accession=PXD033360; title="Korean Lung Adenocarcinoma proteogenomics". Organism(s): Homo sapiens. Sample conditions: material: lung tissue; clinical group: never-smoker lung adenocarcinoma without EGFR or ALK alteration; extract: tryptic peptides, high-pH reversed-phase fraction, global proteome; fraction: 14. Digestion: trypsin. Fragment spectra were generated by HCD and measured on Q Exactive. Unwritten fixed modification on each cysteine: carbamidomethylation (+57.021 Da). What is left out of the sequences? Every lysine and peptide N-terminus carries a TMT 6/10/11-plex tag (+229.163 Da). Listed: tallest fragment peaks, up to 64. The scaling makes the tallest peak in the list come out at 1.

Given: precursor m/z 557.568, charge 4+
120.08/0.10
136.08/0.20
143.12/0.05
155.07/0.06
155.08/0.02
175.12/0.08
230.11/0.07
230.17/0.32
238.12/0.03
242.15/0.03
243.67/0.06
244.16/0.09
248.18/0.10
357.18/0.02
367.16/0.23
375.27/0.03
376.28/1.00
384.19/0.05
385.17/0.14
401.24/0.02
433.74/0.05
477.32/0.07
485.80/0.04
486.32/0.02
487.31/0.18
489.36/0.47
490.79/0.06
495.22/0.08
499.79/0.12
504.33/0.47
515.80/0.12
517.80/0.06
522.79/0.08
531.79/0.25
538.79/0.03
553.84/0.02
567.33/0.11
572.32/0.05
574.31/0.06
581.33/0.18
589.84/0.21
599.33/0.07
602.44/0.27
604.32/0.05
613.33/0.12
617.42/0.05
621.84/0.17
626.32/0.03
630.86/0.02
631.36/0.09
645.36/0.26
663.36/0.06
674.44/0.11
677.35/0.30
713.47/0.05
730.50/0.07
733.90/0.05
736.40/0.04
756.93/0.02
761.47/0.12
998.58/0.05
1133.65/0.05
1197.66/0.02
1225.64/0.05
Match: M[+15.9949]RLESLSYQLSGLQK 0.99
Modified residues: oxidation on M1; Elemental formula: C92[13C]8H169N23[15N]2O29S; Protein's organism: Homo sapiens; Precursor neutral mass: 2226.243 Da; Residues the ladder does not order: M1-S7
Fragment matches: 376.28 y1, 504.33 y2, 230.17 intact tag, 677.35 b9^2, 531.79 b7^2, 136.08 immonium Y, 487.31 y2-NH3, 613.33 b8^2, 761.47 y5, 674.44 y4, 244.16 y2-NH3^2, 522.79 b7-H2O^2, 604.32 b8-H2O^2, 733.90 b10^2, 617.42 y3, 998.58 b7-CH4SO, 1225.64 b8, 242.15 QL internal, 486.32 y2-H2O